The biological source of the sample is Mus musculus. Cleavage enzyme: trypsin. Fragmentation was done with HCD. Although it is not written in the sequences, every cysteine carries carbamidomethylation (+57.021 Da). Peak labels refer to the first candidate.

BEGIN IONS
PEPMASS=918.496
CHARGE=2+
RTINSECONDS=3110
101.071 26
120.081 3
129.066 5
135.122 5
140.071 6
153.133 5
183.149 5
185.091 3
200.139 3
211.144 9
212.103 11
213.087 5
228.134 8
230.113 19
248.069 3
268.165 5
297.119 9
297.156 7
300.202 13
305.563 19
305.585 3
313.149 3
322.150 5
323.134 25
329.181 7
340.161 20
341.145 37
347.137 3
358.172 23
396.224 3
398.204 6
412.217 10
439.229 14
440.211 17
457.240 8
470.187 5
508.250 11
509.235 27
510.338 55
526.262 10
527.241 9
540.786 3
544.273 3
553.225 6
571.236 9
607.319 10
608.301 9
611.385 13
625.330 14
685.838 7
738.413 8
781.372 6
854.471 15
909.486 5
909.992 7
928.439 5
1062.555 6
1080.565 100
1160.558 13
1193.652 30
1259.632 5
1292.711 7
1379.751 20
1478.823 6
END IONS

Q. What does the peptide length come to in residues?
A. A total of 17 residues.

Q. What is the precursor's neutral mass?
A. By the relation M = (m/z − 1.00728) × 2, M is 1834.977 Da.

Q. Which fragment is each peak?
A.
ion	m/z
y1	153.13
y2	300.20
y4	510.34
y5	611.39
y8	854.47
y10	1080.57
y10^2	540.79
y11	1193.65
y12	1292.71
y13	1379.75
y14	1478.82
b2	230.11
b3	358.17
b4	457.24
b5	544.27
y1-18	135.12
y10-18	1062.56
b2-18	212.10
b2-17	213.09
b3-18	340.16
b3-17	341.15
b4-18	439.23
b4-17	440.21
b5-18	526.26
b5-17	527.24
b6-18	625.33
b7-18	738.41
a1	101.07
prec-18^2	909.49
internal LP-28	183.15
internal QV-28	200.14
internal LP	211.14
internal QV	228.13
internal TQV	329.18
internal PEGGE	470.19
internal PEGGET	571.24
immonium F	120.08
prec-18^2 isotope	909.99

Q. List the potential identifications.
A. QTQVSVLPEGGETPLFK(+6)
P(correct): 99%

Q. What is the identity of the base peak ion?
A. The peak at m/z 1080.565 comes from y10, that is, the last 10 residues (PEGGETPLFK), charge 1+.

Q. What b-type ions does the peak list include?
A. b2, b3, b4 and b5.

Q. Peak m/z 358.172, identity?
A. The peak at m/z 358.172 is b3: the first 3 residues (QTQ), charge 1+.